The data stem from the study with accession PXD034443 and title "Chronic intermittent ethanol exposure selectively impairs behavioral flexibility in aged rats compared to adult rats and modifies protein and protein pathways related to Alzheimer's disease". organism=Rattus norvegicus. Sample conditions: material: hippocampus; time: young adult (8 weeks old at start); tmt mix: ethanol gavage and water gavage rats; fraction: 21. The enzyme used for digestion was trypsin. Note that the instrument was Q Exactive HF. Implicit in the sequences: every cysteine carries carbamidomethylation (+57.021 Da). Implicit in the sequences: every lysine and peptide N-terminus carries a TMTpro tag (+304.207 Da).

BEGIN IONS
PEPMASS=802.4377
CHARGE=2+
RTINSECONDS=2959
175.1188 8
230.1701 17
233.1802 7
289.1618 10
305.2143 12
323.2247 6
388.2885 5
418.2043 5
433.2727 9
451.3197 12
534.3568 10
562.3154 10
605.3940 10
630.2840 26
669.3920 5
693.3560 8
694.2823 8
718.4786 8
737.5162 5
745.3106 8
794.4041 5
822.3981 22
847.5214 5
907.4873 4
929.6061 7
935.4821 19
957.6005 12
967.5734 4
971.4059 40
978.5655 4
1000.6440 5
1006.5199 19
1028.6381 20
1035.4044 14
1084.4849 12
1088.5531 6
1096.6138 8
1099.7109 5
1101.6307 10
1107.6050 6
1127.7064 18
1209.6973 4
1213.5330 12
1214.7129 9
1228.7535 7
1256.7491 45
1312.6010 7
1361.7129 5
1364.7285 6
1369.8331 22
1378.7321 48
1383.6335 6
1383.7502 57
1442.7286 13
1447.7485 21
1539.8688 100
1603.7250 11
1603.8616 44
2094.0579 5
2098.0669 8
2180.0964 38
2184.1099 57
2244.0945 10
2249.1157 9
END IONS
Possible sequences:
  QEMELAM(ox)K (0.90)
Modifications: oxidation on M7 | Chemical formula: C56[13C]14H120N12[15N]4O21S2 | Error: +0.1 ppm | Bonds covered: 7 of 7 | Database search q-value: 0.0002 | Neutral mass: 1602.861 Da | Order not fixed by the main ion series: none
Peak annotations: 451.3197 is y1, 669.3920 is y3, 433.2727 is b1, 562.3154 is b2, 693.3560 is b3, 822.3981 is b4, 935.4821 is b5, 1006.5199 is b6, 534.3568 is y2-64, 605.3940 is y3-64, 718.4786 is y4-64, 847.5214 is y5-64, 978.5655 is y6-64, 1107.6050 is y7-64, 794.4041 is a4, 907.4873 is a5, 1603.8616 is precursor, 305.2143 is intact tag